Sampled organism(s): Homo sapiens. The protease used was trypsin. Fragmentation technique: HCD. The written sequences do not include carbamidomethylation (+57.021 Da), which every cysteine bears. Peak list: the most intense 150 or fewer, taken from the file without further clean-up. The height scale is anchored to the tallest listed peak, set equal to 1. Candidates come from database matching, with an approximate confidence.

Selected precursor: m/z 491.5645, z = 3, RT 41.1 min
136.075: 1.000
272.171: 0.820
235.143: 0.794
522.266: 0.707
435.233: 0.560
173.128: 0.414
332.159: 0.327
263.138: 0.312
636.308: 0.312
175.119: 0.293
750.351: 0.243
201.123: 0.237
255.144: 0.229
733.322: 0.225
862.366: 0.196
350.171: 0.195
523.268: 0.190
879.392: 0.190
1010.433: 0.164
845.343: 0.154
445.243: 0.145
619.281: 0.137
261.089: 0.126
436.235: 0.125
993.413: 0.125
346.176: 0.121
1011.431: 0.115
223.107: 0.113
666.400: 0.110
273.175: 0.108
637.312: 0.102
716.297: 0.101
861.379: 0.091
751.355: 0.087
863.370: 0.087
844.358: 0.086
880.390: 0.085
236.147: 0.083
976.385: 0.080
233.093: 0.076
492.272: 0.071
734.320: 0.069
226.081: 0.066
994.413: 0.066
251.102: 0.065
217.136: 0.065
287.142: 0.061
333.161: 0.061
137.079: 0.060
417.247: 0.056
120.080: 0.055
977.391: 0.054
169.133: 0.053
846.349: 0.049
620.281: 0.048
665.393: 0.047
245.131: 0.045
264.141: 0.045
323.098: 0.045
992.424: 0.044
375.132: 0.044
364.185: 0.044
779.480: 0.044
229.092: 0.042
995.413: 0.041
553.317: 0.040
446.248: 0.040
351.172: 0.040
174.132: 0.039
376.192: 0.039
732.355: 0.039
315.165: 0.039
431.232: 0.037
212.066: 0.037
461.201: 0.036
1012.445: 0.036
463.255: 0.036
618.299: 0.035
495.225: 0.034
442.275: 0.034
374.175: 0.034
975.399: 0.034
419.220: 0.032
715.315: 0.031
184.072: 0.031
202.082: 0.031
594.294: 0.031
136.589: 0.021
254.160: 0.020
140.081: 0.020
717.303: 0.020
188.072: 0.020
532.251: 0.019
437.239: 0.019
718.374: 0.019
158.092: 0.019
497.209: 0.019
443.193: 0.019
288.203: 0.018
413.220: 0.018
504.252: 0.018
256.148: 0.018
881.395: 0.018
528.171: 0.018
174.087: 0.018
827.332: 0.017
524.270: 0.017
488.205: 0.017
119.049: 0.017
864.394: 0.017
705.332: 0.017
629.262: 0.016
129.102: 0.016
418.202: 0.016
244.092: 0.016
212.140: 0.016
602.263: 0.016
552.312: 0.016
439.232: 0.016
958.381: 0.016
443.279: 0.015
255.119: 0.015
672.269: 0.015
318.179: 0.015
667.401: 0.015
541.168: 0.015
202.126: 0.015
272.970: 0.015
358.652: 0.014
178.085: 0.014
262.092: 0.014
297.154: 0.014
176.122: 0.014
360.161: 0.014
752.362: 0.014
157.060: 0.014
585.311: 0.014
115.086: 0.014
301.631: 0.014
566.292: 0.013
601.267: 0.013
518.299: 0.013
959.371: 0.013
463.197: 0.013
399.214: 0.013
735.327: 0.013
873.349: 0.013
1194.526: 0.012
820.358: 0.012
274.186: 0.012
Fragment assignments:
- immonium Y, 136.075
- y2+, 272.171
- a2+, 235.143
- y4+, 522.266
- y3+, 435.233
- SL-CO internal, 173.128
- b3-H2O+, 332.159
- b2+, 263.138
- y5+, 636.308
- y1+, 175.119
- y6+, 750.351
- SL internal, 201.123
- y2-NH3+, 255.144
- y6-NH3+, 733.322
- y7-NH3+, 862.366
- b3+, 350.171
- y4+ M+1, 523.268
- y7+, 879.392
- y8+, 1010.433
- b4-H2O+, 445.243
- y5-NH3+, 619.281
- ME internal, 261.089
- y3+ M+1, 436.235
- y8-NH3+, 993.413
- YSL-H2O internal, 346.176
- y8+ M+1, 1011.431
- YS-CO internal, 223.107
- y2+ M+1, 273.175
- y5+ M+1, 637.312
- y7-H2O+, 861.379
- y6+ M+1, 751.355
- y7-NH3+ M+1, 863.370
- y7+ M+1, 880.390
- a2+ M+1, 236.147
- ME-CO internal, 233.093
- y6-NH3+ M+1, 734.320
- EN-H2O internal, 226.081
- y8-NH3+ M+1, 994.413
- YS internal, 251.102
- b3-H2O+ M+1, 333.161
- immonium Y M+1, 137.079
- y5-NH3+ M+1, 620.281
- b2-H2O+, 245.131
- b2+ M+1, 264.141
- y8-H2O+, 992.424
- MEN internal, 375.132
- YSL internal, 364.185
- NN internal, 229.092
- y8-NH3+ M+2, 995.413
- b4-H2O+ M+1, 446.248
- b3+ M+1, 351.172
- SL-CO internal M+1, 174.132
- SLME internal, 461.201
- b4+, 463.255
- y5-H2O+, 618.299
- YSLM internal, 495.225
- LME internal, 374.175
- NS-H2O internal, 184.072
- NS internal, 202.082
- b5+, 594.294
- y2++, 136.589
- y2-H2O+, 254.160
- y3+ M+2, 437.239
- y1-NH3+, 158.092
- y8-NH3++, 497.209
- y4-H2O+, 504.252
- y2-NH3+ M+1, 256.148
- y7+ M+2, 881.395
- NS-CO internal, 174.087
- y4+ M+2, 524.270
- b6-H2O+, 705.332
- EN internal, 244.092
- SL internal M+1, 202.126
- ME internal M+1, 262.092
- y1+ M+1, 176.122
- y6+ M+2, 752.362
- y6-NH3+ M+2, 735.327
- b7-NH3+, 820.358
Rank 1: VYSLMENNSYPR - very strong, 99%
Modified residues: none | Mass error: -3.3 ppm | Share of listed intensity explained: 83% | Bonds covered: 10 of 11 | From protein: Regulator of G-protein signaling 2 (RGS2, P41220) | Residues: 177-188 | Taxon: Homo sapiens